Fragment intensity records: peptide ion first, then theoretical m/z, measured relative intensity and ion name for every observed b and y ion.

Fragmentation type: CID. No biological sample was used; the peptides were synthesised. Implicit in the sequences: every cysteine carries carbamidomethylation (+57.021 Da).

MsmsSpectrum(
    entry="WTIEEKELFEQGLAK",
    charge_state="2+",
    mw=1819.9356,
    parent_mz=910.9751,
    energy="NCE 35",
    productMz=[288.134, 331.234, 388.255, 396.716, 401.218, 453.258, 516.314, 530.261, 581.827, 588.800, 645.357, 646.348, 653.322, 659.304, 710.870, 717.351, 745.862, 767.412, 787.398, 792.425, 802.404, 817.935, 837.922, 905.509, 916.441, 1029.525, 1034.552, 1162.647, 1176.594, 1291.689, 1305.636, 1420.732, 1433.695, 1490.716, 1533.816, 1603.800, 1634.864, 1674.837],
    RelativeIntensity=[0.047, 0.041, 0.168, 0.006, 0.019, 0.002, 0.273, 0.117, 0.045, 0.018, 0.445, 0.232, 0.023, 0.155, 0.081, 0.020, 0.131, 0.878, 0.176, 0.804, 0.052, 0.421, 0.130, 0.200, 0.086, 0.409, 1.000, 0.725, 0.268, 0.521, 0.288, 0.309, 0.143, 0.064, 0.102, 0.151, 0.005, 0.106],
    annotation=["b2", "y3", "y4", "y7(2+)", "b3", "y8(2+)", "y5", "b4", "y10(2+)", "b9(2+)", "y6", "y11(2+)", "b10(2+)", "b5", "y12(2+)", "b11(2+)", "b12(2+)", "y13(2+)", "b6", "y7", "b13(2+)", "y14(2+)", "b14(2+)", "y8", "b7", "b8", "y9", "y10", "b9", "y11", "b10", "y12", "b11", "b12", "y13", "b13", "y14", "b14"]
)

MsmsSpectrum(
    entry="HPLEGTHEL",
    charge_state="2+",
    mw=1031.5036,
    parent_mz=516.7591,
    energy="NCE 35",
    productMz=[235.119, 239.126, 250.129, 261.145, 318.161, 343.161, 348.203, 386.690, 398.203, 448.230, 451.212, 477.246, 499.251, 534.267, 556.273, 635.315, 685.315, 772.374, 798.399, 895.452, 901.416],
    RelativeIntensity=[0.368, 0.003, 0.002, 0.034, 0.009, 0.002, 0.010, 0.191, 0.054, 0.703, 1.000, 0.093, 0.224, 0.005, 0.065, 0.058, 0.107, 0.141, 0.368, 0.293, 0.009],
    annotation=["b2", "b4(2+)", "y4(2+)", "y2", "b6(2+)", "y6(2+)", "b3", "b7(2+)", "y3", "y8(2+)", "b8(2+)", "b4", "y4", "b5", "y5", "b6", "y6", "b7", "y7", "y8", "b8"]
)

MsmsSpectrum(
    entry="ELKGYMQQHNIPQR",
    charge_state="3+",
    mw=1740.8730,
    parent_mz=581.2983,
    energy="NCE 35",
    productMz=[175.119, 186.118, 214.629, 243.134, 257.161, 296.160, 303.178, 314.182, 361.681, 371.229, 382.712, 400.230, 428.250, 446.741, 489.739, 510.770, 513.314, 558.269, 591.314, 615.290, 627.357, 657.822, 671.832, 686.333, 720.359, 722.354, 750.380, 764.416, 784.388, 850.413, 892.475, 978.471, 1020.533, 1115.530, 1342.657],
    RelativeIntensity=[0.030, 0.006, 0.002, 0.015, 0.011, 0.004, 0.011, 0.009, 0.003, 0.021, 0.197, 0.458, 0.016, 0.042, 0.027, 0.086, 0.165, 0.073, 0.022, 0.057, 0.273, 0.145, 0.129, 1.000, 0.018, 0.016, 0.227, 0.127, 0.044, 0.017, 0.038, 0.016, 0.002, 0.001, 0.001],
    annotation=["y1", "b3(2+)", "b4(2+)", "b2", "y4(2+)", "b5(2+)", "y2", "y5(2+)", "b6(2+)", "b3", "y6(2+)", "y3", "b4", "y7(2+)", "b8(2+)", "y8(2+)", "y4", "b9(2+)", "b5", "b10(2+)", "y5", "y10(2+)", "b11(2+)", "y11(2+)", "b12(2+)", "b6", "y12(2+)", "y6", "b13(2+)", "b7", "y7", "b8", "y8", "b9", "b11"]
)

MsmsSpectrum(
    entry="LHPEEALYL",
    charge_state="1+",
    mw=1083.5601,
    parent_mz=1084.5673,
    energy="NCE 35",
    productMz=[348.203, 408.249, 477.246, 479.286, 606.288, 608.329, 677.325, 737.372, 790.409, 834.424, 953.473, 971.483],
    RelativeIntensity=[0.003, 0.002, 0.020, 0.002, 0.036, 0.005, 0.181, 0.001, 0.677, 0.539, 1.000, 0.035],
    annotation=["b3", "y3", "b4", "y4", "b5", "y5", "b6", "y6", "b7", "y7", "b8", "y8"]
)

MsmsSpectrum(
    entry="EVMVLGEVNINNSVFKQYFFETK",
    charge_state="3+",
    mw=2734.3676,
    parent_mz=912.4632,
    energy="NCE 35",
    productMz=[360.159, 377.203, 459.227, 481.735, 524.271, 545.782, 572.311, 619.316, 629.333, 671.340, 712.366, 758.375, 769.388, 826.409, 834.403, 857.444, 882.951, 887.464, 939.973, 951.493, 962.462, 971.487, 989.507, 1054.028, 1082.539, 1084.571, 1090.557, 1139.081, 1180.093, 1188.615, 1198.614, 1237.625, 1244.615, 1254.136, 1295.138, 1303.670, 1312.657, 1336.694, 1399.689, 1423.726, 1498.757],
    RelativeIntensity=[0.037, 0.005, 0.030, 0.008, 0.014, 0.014, 0.054, 0.015, 0.022, 0.013, 0.023, 0.027, 0.046, 0.041, 0.021, 0.122, 0.084, 0.070, 0.202, 0.015, 0.013, 0.010, 0.216, 0.098, 1.000, 0.045, 0.017, 0.664, 0.011, 0.153, 0.010, 0.010, 0.009, 0.127, 0.006, 0.013, 0.012, 0.007, 0.005, 0.003, 0.002],
    annotation=["b3", "y3", "b4", "y7(2+)", "y4", "y8(2+)", "b5", "y9(2+)", "b6", "y5", "y11(2+)", "b7", "y12(2+)", "y13(2+)", "y6", "b8", "y14(2+)", "b16(2+)", "y15(2+)", "b17(2+)", "y7", "b9", "y16(2+)", "y17(2+)", "y18(2+)", "b10", "y8", "y19(2+)", "b20(2+)", "y20(2+)", "b11", "y9", "b21(2+)", "y21(2+)", "b22(2+)", "y22(2+)", "b12", "y10", "b13", "y11", "b14"]
)

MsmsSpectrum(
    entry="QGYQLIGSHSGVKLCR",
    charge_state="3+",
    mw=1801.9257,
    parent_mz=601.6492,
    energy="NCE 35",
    productMz=[168.078, 175.119, 186.087, 224.620, 288.668, 335.150, 338.202, 349.151, 366.713, 410.229, 448.234, 477.209, 478.758, 492.749, 522.274, 536.265, 550.785, 576.329, 590.293, 607.327, 614.309, 663.869, 675.397, 678.357, 703.377, 727.898, 732.419, 760.399, 809.430, 814.914, 819.451, 837.941, 847.431, 956.509, 984.490, 1043.542, 1071.522, 1100.563, 1128.543],
    RelativeIntensity=[0.004, 0.009, 0.008, 0.002, 0.011, 0.015, 0.012, 0.078, 0.019, 0.082, 0.058, 0.020, 0.126, 0.020, 0.174, 0.032, 1.000, 0.125, 0.415, 0.647, 0.019, 0.605, 0.031, 0.021, 0.028, 0.212, 0.062, 0.018, 0.226, 0.028, 0.056, 0.103, 0.010, 0.014, 0.006, 0.001, 0.004, 0.003, 0.001],
    annotation=["y2(2+)", "y1", "b2", "y3(2+)", "y4(2+)", "y2", "y5(2+)", "b3", "y6(2+)", "y7(2+)", "y3", "b4", "y8(2+)", "b9(2+)", "y9(2+)", "b10(2+)", "y10(2+)", "y4", "b5", "y11(2+)", "b12(2+)", "y12(2+)", "y5", "b13(2+)", "b6", "y13(2+)", "y6", "b7", "y14(2+)", "b15(2+)", "y7", "y15(2+)", "b8", "y8", "b9", "y9", "b10", "y10", "b11"]
)

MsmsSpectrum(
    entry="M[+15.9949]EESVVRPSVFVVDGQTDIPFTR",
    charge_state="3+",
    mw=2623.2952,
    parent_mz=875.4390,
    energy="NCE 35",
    productMz=[276.167, 277.085, 317.190, 374.703, 406.128, 423.235, 424.203, 425.227, 472.729, 489.256, 516.245, 517.767, 520.288, 565.779, 575.280, 592.228, 633.372, 639.313, 674.349, 688.848, 691.297, 738.382, 748.399, 795.895, 797.417, 824.406, 847.398, 849.446, 888.435, 889.460, 938.959, 944.451, 967.510, 977.505, 996.473, 1017.044, 1031.483, 1034.526, 1053.015, 1066.579, 1101.541, 1130.551, 1149.553, 1174.616, 1175.075, 1225.599, 1248.622, 1277.620, 1347.690, 1376.688, 1475.756, 1494.759, 1590.783, 1593.827, 1647.805],
    RelativeIntensity=[0.005, 0.013, 0.002, 0.005, 0.036, 0.019, 0.022, 0.140, 0.014, 0.028, 0.021, 0.025, 0.724, 0.031, 0.025, 0.042, 0.291, 0.151, 0.071, 0.236, 0.051, 0.165, 0.158, 0.147, 0.044, 0.098, 0.314, 0.244, 0.042, 0.039, 0.215, 0.031, 0.049, 0.085, 0.509, 0.081, 0.013, 0.174, 1.000, 0.098, 0.043, 0.059, 0.202, 0.046, 0.046, 0.072, 0.071, 0.037, 0.023, 0.059, 0.060, 0.014, 0.018, 0.006, 0.011],
    annotation=["y2", "b2", "y5(2+)", "y6(2+)", "b3", "y3", "b7(2+)", "y7(2+)", "b8(2+)", "y8(2+)", "b9(2+)", "y9(2+)", "y4", "b10(2+)", "y10(2+)", "b5", "y5", "b11(2+)", "y12(2+)", "b12(2+)", "b6", "b13(2+)", "y6", "b14(2+)", "y14(2+)", "b15(2+)", "b7", "y7", "b16(2+)", "y16(2+)", "b17(2+)", "b8", "y17(2+)", "y8", "b18(2+)", "y18(2+)", "b9", "y9", "b19(2+)", "y19(2+)", "b20(2+)", "b10", "y10", "y21(2+)", "b21(2+)", "b22(2+)", "y11", "b11", "y12", "b12", "b13", "y13", "b14", "y14", "b15"]
)

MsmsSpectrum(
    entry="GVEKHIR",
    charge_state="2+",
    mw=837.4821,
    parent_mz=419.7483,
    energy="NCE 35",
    productMz=[157.097, 175.119, 277.182, 286.140, 288.203, 332.692, 341.703, 391.238, 414.235, 425.262, 551.294, 553.357, 664.378, 682.399, 781.468],
    RelativeIntensity=[0.340, 0.434, 0.115, 0.103, 0.421, 0.667, 1.000, 0.538, 0.086, 0.849, 0.056, 0.626, 0.302, 0.644, 0.006],
    annotation=["b2", "y1", "y4(2+)", "b3", "y2", "b6(2+)", "y5(2+)", "y6(2+)", "b4", "y3", "b5", "y4", "b6", "y5", "y6"]
)